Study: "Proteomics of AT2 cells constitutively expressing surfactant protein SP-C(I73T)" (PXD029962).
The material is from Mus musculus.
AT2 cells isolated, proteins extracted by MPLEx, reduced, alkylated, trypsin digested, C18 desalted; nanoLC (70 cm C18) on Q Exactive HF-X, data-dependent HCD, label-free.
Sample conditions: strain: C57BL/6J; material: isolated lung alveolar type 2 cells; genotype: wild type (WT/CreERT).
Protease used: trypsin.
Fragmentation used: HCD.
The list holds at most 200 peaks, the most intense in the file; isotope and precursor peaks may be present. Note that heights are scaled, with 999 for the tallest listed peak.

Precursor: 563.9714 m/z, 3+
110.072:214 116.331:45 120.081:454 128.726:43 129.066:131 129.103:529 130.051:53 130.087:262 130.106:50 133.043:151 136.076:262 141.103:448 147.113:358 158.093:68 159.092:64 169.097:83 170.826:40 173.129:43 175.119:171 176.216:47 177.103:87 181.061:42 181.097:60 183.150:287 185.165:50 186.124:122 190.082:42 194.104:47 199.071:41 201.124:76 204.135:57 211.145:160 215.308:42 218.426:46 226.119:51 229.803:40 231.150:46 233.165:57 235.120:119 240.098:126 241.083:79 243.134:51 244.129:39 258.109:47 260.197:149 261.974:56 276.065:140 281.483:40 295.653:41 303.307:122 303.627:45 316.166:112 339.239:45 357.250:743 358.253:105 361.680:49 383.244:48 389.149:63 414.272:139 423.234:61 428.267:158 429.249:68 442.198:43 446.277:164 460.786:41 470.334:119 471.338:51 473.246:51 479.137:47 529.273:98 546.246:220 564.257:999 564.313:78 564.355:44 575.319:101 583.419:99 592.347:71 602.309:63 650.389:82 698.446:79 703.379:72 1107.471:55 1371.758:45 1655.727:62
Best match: [Carbamidomethyl]-KFLEQEC[Carbamidomethyl]DILPLK (prob. 0.60); or K[Carbamidomethyl]FLEQEC[Carbamidomethyl]DILPLK (prob. 0.30)
Species: Mus musculus
Identified fragments under the best match: 120.081 imm. F, 129.103 y1-H2O+, 130.087 y1-NH3+, 130.106 y1-H2O+ M+1, 133.043 imm. C(cam), 147.113 y1+, 158.093 b2-H2O++, 186.124 b1+, 260.197 y2+, 316.166 b2-NH3+, 339.239 y3-H2O+, 357.250 y3+, 358.253 y3+ M+1, 389.149 internal-C[Carbamidomethyl]DI, 428.267 b3-H2O+, 429.249 b3-NH3+, 446.277 b3+, 470.334 y4+, 471.338 y4+ M+1, 575.319 b4+, 583.419 y5+, 698.446 y6+, 703.379 b5+, 1107.471 b8+